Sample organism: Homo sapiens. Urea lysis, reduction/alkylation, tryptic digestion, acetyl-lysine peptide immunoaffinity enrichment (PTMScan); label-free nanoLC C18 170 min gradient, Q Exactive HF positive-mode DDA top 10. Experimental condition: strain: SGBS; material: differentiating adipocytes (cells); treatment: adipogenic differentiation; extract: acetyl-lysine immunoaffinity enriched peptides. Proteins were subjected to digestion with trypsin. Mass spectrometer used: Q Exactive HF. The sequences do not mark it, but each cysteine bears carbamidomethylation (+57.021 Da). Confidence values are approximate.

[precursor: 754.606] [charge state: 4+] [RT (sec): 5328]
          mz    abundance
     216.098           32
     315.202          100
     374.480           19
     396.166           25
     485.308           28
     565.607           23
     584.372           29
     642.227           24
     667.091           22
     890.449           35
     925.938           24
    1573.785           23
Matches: {"NTLSLMHSCGMYDFSGQFAFHVGLPAK": "about even, 60%", "anything else": "about even, 40%"}
Measured neutral mass: 3014.395 Da
Interpreted peaks: y3 315.202, b2 216.098, y6 584.372, y5 485.308